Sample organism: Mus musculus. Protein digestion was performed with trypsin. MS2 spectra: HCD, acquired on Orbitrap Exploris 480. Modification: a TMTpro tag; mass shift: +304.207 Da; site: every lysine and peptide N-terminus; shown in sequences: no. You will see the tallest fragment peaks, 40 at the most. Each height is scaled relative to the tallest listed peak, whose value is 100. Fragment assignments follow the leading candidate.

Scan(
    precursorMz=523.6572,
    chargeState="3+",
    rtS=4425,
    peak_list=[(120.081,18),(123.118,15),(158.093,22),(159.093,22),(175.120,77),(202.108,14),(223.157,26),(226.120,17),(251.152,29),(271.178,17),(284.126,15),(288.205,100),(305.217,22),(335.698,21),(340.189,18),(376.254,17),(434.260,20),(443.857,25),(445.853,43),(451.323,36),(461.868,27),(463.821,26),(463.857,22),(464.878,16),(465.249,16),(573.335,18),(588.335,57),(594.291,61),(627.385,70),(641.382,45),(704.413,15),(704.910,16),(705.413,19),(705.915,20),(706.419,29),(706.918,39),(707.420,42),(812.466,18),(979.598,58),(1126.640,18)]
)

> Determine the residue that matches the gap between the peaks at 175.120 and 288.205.
Subtraction gives 113.085, which matches the residue mass of leucine or isoleucine (L/I) (113.084).

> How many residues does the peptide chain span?
A total of 11 residues.

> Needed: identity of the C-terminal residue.
R, arginine.

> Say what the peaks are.
175.120,y1
288.205,y2
627.385,y5
979.598,y9
434.260,b1
641.382,b9 2+
158.093,y1-NH3
271.178,y2-NH3
573.335,b2-NH3
335.698,b3-NH3 2+
812.466,b5-NH3
340.189,int PIE
305.217,cleaved tag

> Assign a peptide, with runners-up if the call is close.
ERPAAIPIEIR [99%]

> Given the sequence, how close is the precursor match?
The expected m/z is 523.6530, making the error +8.1 ppm.

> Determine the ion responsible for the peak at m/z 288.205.
m/z 288.205, ion y2, the last 2 residues (IR), charge 1+.

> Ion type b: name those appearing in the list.
b1 and b9.